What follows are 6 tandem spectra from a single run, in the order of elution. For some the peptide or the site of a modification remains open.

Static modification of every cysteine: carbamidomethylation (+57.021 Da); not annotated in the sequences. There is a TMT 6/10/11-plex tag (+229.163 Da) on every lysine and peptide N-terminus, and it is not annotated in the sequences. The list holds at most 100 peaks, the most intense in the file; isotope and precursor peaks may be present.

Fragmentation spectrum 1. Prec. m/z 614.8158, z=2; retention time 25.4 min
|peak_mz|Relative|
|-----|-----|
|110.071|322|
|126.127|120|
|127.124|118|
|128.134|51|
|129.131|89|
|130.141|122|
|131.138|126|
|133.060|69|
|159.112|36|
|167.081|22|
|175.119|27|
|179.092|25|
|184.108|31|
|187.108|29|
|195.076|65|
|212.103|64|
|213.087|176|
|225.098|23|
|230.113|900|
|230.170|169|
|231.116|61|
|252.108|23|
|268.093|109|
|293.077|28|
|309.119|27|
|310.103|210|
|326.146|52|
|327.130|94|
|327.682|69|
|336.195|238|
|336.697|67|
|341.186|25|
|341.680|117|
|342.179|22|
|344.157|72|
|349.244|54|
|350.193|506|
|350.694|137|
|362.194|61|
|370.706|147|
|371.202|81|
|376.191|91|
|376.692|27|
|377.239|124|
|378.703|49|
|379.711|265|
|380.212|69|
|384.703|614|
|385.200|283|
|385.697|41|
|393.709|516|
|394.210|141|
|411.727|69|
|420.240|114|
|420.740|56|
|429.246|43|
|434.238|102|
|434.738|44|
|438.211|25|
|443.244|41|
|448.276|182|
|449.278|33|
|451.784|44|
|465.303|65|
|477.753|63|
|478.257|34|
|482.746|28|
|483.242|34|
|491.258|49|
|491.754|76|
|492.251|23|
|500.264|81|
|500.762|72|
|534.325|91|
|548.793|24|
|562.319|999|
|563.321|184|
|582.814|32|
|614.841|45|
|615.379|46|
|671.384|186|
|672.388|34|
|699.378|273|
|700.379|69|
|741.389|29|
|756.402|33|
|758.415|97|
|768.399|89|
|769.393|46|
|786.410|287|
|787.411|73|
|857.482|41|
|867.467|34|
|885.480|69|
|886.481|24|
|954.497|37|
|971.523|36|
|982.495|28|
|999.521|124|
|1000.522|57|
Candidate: FANHSVNPN, probability 0.99
Annotation:
- imm. H, 110.071
- reporter ion, 126.127
- reporter ion, 127.124
- reporter ion, 128.134
- reporter ion, 129.131
- reporter ion, 130.141
- reporter ion, 131.138
- y1, 133.060
- int(SV-CO), 159.112
- int(SV), 187.108
- y2-H2O, 212.103
- y2-NH3, 213.087
- int(HS), 225.098
- y2, 230.113
- cleaved tag, 230.170
- y2 isotope, 231.116
- int(NH), 252.108
- y3-H2O, 326.146
- y3-NH3, 327.130
- b4-H2O 2+, 341.186
- b4-NH3 2+, 341.680
- b4-NH3 2+ isotope, 342.179
- y3, 344.157
- a1, 349.244
- b4 2+, 350.193
- b4 2+ isotope, 350.694
- b1, 377.239
- b5-H2O 2+, 384.703
- b5 2+, 393.709
- b5 2+ isotope, 394.210
- b6-H2O 2+, 434.238
- b6-H2O 2+ isotope, 434.738
- int(NHSV), 438.211
- b6 2+, 443.244
- b2, 448.276
- b2 isotope, 449.278
- b7-H2O 2+, 491.258
- b7-NH3 2+, 491.754
- b7-NH3 2+ isotope, 492.251
- b7 2+, 500.264
- b7 2+ isotope, 500.762
- a3, 534.325
- b8 2+, 548.793
- b3, 562.319
- b3 isotope, 563.321
- a4, 671.384
- a4 isotope, 672.388
- b4, 699.378
- b4 isotope, 700.379
- a5, 758.415
- b5-H2O, 768.399
- b5, 786.410
- b5 isotope, 787.411
- a6, 857.482
- b6-H2O, 867.467
- b6, 885.480
- b6 isotope, 886.481
- a7, 971.523
- b7-NH3, 982.495
- b7, 999.521
- b7 isotope, 1000.522

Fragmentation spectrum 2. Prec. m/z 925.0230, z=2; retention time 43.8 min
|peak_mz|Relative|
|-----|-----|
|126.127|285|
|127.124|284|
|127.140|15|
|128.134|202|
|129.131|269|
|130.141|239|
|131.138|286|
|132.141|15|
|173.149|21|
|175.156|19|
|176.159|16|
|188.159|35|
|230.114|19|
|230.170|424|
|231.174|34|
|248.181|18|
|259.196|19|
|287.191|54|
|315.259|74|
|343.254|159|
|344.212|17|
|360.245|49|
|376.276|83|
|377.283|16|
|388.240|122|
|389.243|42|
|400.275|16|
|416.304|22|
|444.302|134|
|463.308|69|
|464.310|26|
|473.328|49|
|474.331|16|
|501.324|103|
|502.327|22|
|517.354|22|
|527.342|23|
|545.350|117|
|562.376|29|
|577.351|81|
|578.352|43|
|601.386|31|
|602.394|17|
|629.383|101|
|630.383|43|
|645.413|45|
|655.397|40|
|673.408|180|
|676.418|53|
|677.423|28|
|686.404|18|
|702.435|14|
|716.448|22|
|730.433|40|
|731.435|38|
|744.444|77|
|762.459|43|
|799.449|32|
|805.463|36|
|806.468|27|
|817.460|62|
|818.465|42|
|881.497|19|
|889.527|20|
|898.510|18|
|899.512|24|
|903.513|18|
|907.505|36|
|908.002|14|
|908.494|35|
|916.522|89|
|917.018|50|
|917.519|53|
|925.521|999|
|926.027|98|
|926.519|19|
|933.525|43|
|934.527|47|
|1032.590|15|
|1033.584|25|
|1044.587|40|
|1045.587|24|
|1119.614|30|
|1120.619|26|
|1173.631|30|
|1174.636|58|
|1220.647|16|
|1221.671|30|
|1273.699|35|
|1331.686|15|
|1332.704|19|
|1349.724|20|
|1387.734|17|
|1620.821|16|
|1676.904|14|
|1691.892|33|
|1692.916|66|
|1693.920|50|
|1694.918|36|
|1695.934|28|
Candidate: GTIQTSVQEVNSK, probability 0.99
Annotation:
- reporter ion, 126.127
- reporter ion, 127.124
- reporter ion, 128.134
- reporter ion, 129.131
- reporter ion, 130.141
- reporter ion, 131.138
- reporter ion isotope, 132.141
- cleaved tag, 230.170
- cleaved tag isotope, 231.174
- a1, 259.196
- b1, 287.191
- a2, 360.245
- y1, 376.276
- b2, 388.240
- b2 isotope, 389.243
- y2, 463.308
- y2 isotope, 464.310
- a3, 473.328
- a3 isotope, 474.331
- b3, 501.324
- b3 isotope, 502.327
- y3, 577.351
- y3 isotope, 578.352
- a4, 601.386
- a4 isotope, 602.394
- b4, 629.383
- b4 isotope, 630.383
- y4, 676.418
- y4 isotope, 677.423
- a5, 702.435
- b5, 730.433
- b5 isotope, 731.435
- b6-H2O, 799.449
- y5, 805.463
- y5 isotope, 806.468
- b6, 817.460
- b6 isotope, 818.465
- b7-NH3, 899.512
- b7, 916.522
- b7 isotope, 917.519
- y6, 933.525
- y6 isotope, 934.527
- y7, 1032.590
- b8, 1044.587
- b8 isotope, 1045.587
- y8, 1119.614
- y8 isotope, 1120.619
- b9, 1173.631

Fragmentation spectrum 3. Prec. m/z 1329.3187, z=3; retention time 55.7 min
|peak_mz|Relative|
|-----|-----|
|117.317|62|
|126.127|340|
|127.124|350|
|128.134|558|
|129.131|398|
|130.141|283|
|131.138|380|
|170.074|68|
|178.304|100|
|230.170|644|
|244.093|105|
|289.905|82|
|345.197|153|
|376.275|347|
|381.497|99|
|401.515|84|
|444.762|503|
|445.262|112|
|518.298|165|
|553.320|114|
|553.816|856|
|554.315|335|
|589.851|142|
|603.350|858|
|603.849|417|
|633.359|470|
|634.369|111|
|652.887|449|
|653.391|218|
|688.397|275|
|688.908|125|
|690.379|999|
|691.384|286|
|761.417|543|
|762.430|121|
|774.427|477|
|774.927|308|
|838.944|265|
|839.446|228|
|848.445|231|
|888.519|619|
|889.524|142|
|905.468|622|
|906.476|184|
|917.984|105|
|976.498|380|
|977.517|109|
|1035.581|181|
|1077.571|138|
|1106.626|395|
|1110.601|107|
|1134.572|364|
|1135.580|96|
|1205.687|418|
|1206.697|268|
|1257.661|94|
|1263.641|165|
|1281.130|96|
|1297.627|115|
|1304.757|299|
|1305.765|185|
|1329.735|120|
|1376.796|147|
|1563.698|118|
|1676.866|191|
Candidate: DKADFAVVAGDEASPTTGGSSGENEGTAGSAGPCK selected as M+1, probability 0.98
Annotation:
- reporter ion, 126.127
- reporter ion, 127.124
- reporter ion, 128.134
- reporter ion, 129.131
- reporter ion, 130.141
- reporter ion, 131.138
- cleaved tag, 230.170
- int(EN), 244.093
- b1, 345.197
- y1, 376.275
- b4 2+, 444.762
- b4 2+ isotope, 445.262
- b5 2+, 518.298
- b6 2+, 553.816
- b6 2+ isotope, 554.315
- b7 2+, 603.350
- b7 2+ isotope, 603.849
- y3, 633.359
- b8 2+, 652.887
- b8 2+ isotope, 653.391
- b9 2+, 688.397
- y4, 690.379
- y4 isotope, 691.384
- y5, 761.417
- b11 2+, 774.427
- b11 2+ isotope, 774.927
- b12 2+, 838.944
- b12 2+ isotope, 839.446
- y6, 848.445
- b4, 888.519
- b4 isotope, 889.524
- y7, 905.468
- y7 isotope, 906.476
- b14 2+, 917.984
- y8, 976.498
- b5, 1035.581
- y9, 1077.571
- b6, 1106.626
- y10, 1134.572
- y10 isotope, 1135.580
- b7, 1205.687
- b7 isotope, 1206.697
- b8, 1304.757
- b8 isotope, 1305.765
- y14, 1563.698
- b12, 1676.866

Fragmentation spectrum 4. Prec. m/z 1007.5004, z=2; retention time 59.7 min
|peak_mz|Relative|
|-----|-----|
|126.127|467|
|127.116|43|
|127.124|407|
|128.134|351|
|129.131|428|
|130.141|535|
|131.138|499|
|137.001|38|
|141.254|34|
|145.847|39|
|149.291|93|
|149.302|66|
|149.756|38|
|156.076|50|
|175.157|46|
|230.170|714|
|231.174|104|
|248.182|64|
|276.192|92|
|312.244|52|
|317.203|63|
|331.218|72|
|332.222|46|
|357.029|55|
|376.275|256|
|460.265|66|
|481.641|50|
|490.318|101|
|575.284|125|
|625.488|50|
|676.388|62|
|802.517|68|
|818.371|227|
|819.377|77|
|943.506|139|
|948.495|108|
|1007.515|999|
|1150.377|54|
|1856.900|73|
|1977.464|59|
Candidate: TEDQDLMTSSWNK selected as M+1, probability 0.99
Annotation:
- reporter ion, 126.127
- reporter ion, 127.124
- reporter ion, 128.134
- reporter ion, 129.131
- reporter ion, 130.141
- reporter ion, 131.138
- cleaved tag, 230.170
- cleaved tag isotope, 231.174
- b1, 331.218
- y1, 376.275
- b2, 460.265
- y2, 490.318
- b3, 575.284
- y3, 676.388
- b5, 818.371
- b5 isotope, 819.377

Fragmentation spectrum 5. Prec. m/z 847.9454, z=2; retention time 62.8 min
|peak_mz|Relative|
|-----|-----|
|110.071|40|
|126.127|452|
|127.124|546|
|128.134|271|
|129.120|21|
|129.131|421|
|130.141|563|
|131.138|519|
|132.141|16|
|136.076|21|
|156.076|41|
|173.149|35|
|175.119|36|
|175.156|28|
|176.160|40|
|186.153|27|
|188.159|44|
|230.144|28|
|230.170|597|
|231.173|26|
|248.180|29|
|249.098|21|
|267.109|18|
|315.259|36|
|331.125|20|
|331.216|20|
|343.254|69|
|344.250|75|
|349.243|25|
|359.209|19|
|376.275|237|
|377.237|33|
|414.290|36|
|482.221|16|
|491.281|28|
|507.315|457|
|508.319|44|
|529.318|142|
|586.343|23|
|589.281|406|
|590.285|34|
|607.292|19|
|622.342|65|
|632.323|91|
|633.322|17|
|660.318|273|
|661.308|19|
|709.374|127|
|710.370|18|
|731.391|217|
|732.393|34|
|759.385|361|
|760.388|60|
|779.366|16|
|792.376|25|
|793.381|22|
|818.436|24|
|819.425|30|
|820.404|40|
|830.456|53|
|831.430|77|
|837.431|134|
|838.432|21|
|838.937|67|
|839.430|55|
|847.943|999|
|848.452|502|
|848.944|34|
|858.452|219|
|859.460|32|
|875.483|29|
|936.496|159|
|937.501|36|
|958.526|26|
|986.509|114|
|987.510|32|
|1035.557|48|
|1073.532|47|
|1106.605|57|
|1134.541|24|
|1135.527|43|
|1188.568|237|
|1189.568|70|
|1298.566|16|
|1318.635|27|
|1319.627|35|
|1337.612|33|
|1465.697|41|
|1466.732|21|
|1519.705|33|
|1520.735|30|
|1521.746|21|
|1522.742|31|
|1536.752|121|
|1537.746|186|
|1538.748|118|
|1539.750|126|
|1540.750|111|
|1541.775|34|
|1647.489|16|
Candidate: FD(-18.01)DAVVQSDMK, probability 0.45 / FDD(-18.01)AVVQSDMK, probability 0.45
Localization is not certain.
Annotation for the leading candidate:
- reporter ion, 126.127
- reporter ion, 127.124
- reporter ion, 128.134
- reporter ion, 129.131
- reporter ion, 130.141
- reporter ion, 131.138
- reporter ion isotope, 132.141
- cleaved tag, 230.170
- cleaved tag isotope, 231.173
- int(QSD), 331.125
- a1, 349.243
- y1, 376.275
- b1, 377.237
- y2, 507.315
- y2 isotope, 508.319
- b3, 589.281
- b3 isotope, 590.285
- y3, 622.342
- a4, 632.323
- a4 isotope, 633.322
- b4, 660.318
- y4, 709.374
- a5, 731.391
- a5 isotope, 732.393
- b5, 759.385
- b5 isotope, 760.388
- y5-H2O, 819.425
- y5-NH3, 820.404
- a6, 830.456
- y5, 837.431
- y5 isotope, 838.432
- parent-H2O 2+, 838.937
- parent 2+, 847.943
- parent 2+ isotope, 848.452
- b6, 858.452
- b6 isotope, 859.460
- y6, 936.496
- y6 isotope, 937.501
- b7, 986.509
- b7 isotope, 987.510
- y7, 1035.557
- b8, 1073.532
- y8, 1106.605
- b9, 1188.568
- b9 isotope, 1189.568
- y10, 1318.635
- y10 isotope, 1319.627

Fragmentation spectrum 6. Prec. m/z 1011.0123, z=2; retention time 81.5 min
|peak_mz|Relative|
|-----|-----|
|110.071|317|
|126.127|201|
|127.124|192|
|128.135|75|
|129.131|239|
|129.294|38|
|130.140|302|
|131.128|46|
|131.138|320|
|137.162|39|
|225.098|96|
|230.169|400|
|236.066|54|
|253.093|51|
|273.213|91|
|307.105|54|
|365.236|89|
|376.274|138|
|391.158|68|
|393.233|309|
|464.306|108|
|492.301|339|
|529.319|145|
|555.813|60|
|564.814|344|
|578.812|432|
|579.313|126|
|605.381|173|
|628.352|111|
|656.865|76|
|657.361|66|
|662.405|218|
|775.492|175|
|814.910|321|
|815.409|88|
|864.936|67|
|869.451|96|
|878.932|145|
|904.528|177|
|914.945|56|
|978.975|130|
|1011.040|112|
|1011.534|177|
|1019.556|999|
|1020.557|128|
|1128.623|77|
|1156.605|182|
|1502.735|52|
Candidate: YVIGLEDHVGSNDQVF, probability 0.99
Annotation:
- imm. H, 110.071
- reporter ion, 126.127
- reporter ion, 127.124
- reporter ion, 128.135
- reporter ion, 129.131
- reporter ion, 130.140
- reporter ion, 131.138
- int(DH-CO), 225.098
- cleaved tag, 230.169
- int(DH), 253.093
- a1, 365.236
- b1, 393.233
- a2, 464.306
- b2, 492.301
- b8 2+, 578.812
- b8 2+ isotope, 579.313
- b3, 605.381
- b9 2+, 628.352
- b10 2+, 656.865
- b10 2+ isotope, 657.361
- b4, 662.405
- b5, 775.492
- b13 2+, 814.910
- b13 2+ isotope, 815.409
- b14 2+, 878.932
- b6, 904.528
- b7, 1019.556
- b7 isotope, 1020.557
- a8, 1128.623
- b8, 1156.605

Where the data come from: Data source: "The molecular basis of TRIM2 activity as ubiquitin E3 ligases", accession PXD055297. Organisms in this study: Homo sapiens and Mus musculus. Conditions of this sample: method: TMT isobaric labelling, high pH reversed-phase fractionation, nanoLC-MS/MS DDA; fraction: fraction 10. Peptides were generated by digestion with trypsin. Tandem mass spectra were obtained by HCD.